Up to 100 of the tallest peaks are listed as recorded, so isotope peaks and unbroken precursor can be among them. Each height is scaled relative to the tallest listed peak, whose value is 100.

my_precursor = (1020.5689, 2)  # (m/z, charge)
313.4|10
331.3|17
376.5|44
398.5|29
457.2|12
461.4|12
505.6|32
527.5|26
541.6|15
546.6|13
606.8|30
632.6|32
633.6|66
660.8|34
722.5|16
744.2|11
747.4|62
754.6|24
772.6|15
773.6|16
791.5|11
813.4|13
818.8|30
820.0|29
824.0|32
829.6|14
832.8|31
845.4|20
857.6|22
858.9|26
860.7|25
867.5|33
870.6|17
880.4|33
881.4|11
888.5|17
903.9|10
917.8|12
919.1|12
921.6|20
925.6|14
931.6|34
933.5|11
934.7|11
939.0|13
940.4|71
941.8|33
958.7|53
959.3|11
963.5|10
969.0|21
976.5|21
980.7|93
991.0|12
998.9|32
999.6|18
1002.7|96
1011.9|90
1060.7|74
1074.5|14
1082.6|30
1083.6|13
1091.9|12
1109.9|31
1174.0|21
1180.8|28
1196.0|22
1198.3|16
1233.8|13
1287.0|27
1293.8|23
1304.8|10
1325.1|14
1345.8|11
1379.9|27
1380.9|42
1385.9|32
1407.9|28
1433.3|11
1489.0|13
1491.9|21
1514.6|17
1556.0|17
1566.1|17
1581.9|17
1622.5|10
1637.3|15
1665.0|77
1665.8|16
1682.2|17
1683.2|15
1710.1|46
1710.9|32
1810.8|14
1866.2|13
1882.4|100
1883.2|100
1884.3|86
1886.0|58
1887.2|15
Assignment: [TMT6plex]-TSGGQSLAELIVQEK[TMT6plex] with a sodium ion in place of a proton (+21.982 Da); the site is not settled
Assignment confidence: 0.90
Species: Mus musculus
Peaks accounted for: 331.3 [b1+], 376.5 [y1+], 527.5 [y2+], 747.4 [b6+], 754.6 [y4+], 860.7 [b7+], 867.5 [y5+], 931.6 [b8+], 980.7 [y6+], 1011.9 [precursor-H2O++], 1060.7 [b9+], 1109.9 [y7+], 1180.8 [y8+], 1293.8 [y9+], 1380.9 [y10+], 1385.9 [b12+], 1491.9 [y11-NH3+], 1566.1 [y12+], 1665.0 [b14+], 1665.8 [b14+ isotope], 1710.1 [y14+], 1710.9 [y14+ isotope]

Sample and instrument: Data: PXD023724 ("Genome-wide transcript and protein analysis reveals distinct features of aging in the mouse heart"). The sample was prepared from Mus musculus. Cross-sectional aging study of hearts from genetically diverse Diversity Outbred mice at 6, 12 and 18 months of age, combining transcriptome and TMT proteome data to find age-related changes and genetic loci modulating them. Ten mice of mixed age and sex were labelled per TMT 10-plex batch, and each batch was fractionated. Sample details: strain: Diversity Outbred; material: heart; mixed in run: 10 mice of ages 6, 12 and 18 months, both sexes. Enzyme: trypsin. The mass spectrometer used was Orbitrap Fusion, with CID as the fragmentation method. Fragments were measured at unit resolution, so match them within 0.5 m/z.